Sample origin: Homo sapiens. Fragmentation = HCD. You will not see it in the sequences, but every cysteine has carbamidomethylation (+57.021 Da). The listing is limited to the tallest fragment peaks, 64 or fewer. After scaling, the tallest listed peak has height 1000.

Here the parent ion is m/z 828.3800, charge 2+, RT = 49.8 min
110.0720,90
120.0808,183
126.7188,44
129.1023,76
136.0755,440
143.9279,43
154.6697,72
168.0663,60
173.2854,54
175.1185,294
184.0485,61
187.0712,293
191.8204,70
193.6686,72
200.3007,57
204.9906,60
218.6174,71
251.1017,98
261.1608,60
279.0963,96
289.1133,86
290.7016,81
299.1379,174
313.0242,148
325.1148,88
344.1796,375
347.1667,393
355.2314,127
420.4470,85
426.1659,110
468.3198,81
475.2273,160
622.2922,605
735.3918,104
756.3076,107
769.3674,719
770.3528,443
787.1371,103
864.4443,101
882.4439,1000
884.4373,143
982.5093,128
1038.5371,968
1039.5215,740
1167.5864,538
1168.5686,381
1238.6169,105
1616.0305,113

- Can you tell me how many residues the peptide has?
  Number of residues: 14.

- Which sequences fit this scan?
  ECQAEGVLFFQGDR
P(correct): 0.99

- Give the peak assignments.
  immonium F	120.08
y1	175.12
internal EG	187.07
internal LF	261.16
y3	347.17
y4	475.23
y5	622.29
b7-H2O	756.31
y6	769.37
y7-H2O	864.44
y7	882.44
y9	1038.54
y10	1167.59
y11	1238.62

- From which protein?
  Hemopexin (HPX, P02790), residues 153 to 166.